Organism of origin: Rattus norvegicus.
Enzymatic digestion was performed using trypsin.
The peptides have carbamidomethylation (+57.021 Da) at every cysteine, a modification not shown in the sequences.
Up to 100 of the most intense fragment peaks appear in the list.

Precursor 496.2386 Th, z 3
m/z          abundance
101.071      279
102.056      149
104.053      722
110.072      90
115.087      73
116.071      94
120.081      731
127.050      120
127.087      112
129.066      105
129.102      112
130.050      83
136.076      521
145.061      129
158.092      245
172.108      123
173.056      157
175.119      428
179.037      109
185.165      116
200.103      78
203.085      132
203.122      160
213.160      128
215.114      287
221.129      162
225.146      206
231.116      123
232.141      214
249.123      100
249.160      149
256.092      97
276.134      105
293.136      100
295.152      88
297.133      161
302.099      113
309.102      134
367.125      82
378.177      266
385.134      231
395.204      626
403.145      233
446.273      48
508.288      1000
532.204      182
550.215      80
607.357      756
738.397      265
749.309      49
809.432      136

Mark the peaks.
m/z 175.119: y1 +R
m/z 232.141: y2 +G
m/z 395.204: y3 +Y
m/z 508.288: y4 +L
m/z 607.357: y5 +V
m/z 738.397: y6 +M
m/z 809.432: y7 +A
m/z 173.056: b2 +N(deam)G
m/z 302.099: b3 +E
m/z 403.145: b4 +T
m/z 550.215: b5 +F
m/z 749.309: b7 +QA
m/z 158.092: y1-NH3
m/z 215.114: y2-NH3
m/z 378.177: y3-NH3
m/z 385.134: b4-H2O
m/z 532.204: b5-H2O
m/z 145.061: a2
m/z 172.108: internal QA-CO
m/z 185.165: internal VL-CO
m/z 200.103: internal QA
m/z 203.085: internal AM
m/z 203.122: internal MV-CO
m/z 213.160: internal VL
m/z 221.129: internal TF-CO
m/z 231.116: internal MV
m/z 249.123: internal TF
m/z 276.134: internal FQ
m/z 101.071: Imm-Q
m/z 102.056: Imm-E
m/z 104.053: Imm-M
m/z 120.081: Imm-F
m/z 136.076: Imm-Y

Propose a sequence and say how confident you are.
N(deam)GETFQAMVLYGR 98%

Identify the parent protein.
Lipocalin/cytosolic fatty-acid binding domain-containing protein (Mup5, A0A8I6AJN1), residues 157 to 169 (not unique: other genes encoding it, 3).

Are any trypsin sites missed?
None.